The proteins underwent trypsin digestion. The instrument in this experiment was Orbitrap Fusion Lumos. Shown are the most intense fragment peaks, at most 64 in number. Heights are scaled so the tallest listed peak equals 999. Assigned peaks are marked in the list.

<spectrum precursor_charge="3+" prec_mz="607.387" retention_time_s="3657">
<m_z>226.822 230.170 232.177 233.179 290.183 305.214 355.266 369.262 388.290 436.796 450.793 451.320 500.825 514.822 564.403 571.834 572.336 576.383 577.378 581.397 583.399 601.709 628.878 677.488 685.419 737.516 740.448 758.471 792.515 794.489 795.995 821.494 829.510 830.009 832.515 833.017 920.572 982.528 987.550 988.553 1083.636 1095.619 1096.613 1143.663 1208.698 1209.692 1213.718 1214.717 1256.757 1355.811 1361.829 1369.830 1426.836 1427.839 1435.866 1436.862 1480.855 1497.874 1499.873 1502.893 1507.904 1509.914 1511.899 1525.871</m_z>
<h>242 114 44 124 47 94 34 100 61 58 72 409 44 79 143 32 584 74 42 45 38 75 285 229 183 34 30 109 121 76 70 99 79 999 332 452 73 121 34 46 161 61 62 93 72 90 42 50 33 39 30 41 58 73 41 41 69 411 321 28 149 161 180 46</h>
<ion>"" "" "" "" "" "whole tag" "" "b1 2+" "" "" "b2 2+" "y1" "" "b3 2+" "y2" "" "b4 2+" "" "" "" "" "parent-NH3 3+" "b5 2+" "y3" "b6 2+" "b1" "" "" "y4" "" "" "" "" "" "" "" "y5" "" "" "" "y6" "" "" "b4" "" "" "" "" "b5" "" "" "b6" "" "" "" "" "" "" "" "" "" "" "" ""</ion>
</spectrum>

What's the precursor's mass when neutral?
By the relation M = (m/z − 1.00728) × 3, M is 1819.139 Da.

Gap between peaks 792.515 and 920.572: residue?
It works out to 128.057, which fits glutamine (Q) (residue mass 128.059).

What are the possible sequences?
(tmtpro)-K(tmtpro)YQDLIK(tmtpro), 0.99